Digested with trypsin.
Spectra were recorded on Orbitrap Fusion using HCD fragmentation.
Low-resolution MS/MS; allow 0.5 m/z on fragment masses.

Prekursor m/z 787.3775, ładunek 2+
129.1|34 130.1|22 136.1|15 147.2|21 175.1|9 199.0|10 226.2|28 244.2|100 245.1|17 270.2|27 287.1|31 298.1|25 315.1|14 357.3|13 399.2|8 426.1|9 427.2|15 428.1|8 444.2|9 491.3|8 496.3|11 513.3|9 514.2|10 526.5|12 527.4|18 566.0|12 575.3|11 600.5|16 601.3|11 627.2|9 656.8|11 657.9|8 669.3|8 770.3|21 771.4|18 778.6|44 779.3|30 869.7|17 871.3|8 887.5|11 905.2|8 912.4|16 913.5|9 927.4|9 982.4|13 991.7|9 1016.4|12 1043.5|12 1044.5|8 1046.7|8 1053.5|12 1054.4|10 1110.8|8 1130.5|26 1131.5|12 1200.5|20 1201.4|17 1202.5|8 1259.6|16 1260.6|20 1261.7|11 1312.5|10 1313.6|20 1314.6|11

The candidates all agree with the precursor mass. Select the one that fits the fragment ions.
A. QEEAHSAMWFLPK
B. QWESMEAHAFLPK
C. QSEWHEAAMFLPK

Which one? B, QWESMEAHAFLPK.

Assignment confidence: secure, 99%
Peak identities: y1-H2O = 129.1; y1 = 147.2; y2-H2O = 226.2; y2 = 244.2; a2 = 287.1; b2-NH3 = 298.1; b2 = 315.1; y3 = 357.3; b3-H2O = 426.1; b3-NH3 = 427.2; b3 = 444.2; b4-H2O = 513.3; b4-NH3 = 514.2; y10++ = 566.0; y5 = 575.3; p-H2O++ = 778.6; y8 = 912.4; y8 isotope = 913.5; b8-NH3 = 982.4; y9 = 1043.5; y9 isotope = 1044.5; b9-NH3 = 1053.5; b9-NH3 isotope = 1054.4; y10 = 1130.5; y10 isotope = 1131.5; b10-NH3 = 1200.5; b10-NH3 isotope = 1201.4; y11 = 1259.6; b11-H2O = 1312.5; b11-NH3 = 1313.6; b11-NH3 isotope = 1314.6